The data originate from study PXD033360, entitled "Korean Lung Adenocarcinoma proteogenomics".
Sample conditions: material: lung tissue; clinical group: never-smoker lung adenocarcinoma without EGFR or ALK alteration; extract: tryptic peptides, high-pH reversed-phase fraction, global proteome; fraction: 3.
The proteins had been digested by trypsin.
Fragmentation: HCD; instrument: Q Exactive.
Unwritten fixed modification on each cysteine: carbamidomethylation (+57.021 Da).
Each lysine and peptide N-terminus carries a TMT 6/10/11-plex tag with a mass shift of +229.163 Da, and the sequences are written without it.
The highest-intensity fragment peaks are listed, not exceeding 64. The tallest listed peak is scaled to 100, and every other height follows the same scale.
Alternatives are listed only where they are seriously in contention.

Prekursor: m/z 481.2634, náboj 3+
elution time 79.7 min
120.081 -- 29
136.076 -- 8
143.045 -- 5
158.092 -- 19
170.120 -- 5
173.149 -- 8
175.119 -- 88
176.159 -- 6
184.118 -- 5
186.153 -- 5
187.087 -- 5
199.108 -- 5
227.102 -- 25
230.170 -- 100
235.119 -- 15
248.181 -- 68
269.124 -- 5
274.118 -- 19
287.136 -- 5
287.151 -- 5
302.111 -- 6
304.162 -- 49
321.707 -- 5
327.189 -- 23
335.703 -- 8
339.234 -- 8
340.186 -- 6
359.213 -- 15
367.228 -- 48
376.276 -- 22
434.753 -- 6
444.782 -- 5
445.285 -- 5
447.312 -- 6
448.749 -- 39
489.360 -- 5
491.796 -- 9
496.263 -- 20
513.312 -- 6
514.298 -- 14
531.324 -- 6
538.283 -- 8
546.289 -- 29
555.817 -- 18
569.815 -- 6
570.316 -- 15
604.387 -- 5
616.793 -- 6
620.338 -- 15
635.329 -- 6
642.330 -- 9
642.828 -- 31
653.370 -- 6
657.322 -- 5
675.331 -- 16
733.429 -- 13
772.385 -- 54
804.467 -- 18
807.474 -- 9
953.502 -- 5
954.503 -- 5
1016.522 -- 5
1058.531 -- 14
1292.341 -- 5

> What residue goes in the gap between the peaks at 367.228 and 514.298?
They sit 147.070 apart, and that matches phenylalanine (F) (residue mass 147.068).

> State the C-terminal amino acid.
R, that is, arginine.

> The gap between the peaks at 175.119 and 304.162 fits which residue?
The separation is 129.043, consistent with glutamate (E) at residue mass 129.043.

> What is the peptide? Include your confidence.
HFRPELEER (99%)

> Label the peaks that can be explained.
Imm-F	120.081
y1-NH3	158.092
y1	175.119
b1^2	184.118
int(PE-CO)	199.108
int(PE)	227.102
whole tag	230.170
y2-NH3	287.136
y2	304.162
b3-NH3^2	327.189
b3^2	335.703
a1	339.234
int(PEL)	340.186
b1	367.228
b5^2	448.749
b2	514.298
y8^2	538.283
y4	546.289
b7^2	569.815
b3-NH3	653.370
y5-H2O	657.322
y5	675.331
y6	772.385
y8-NH3	1058.531

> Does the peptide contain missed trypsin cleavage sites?
None were missed.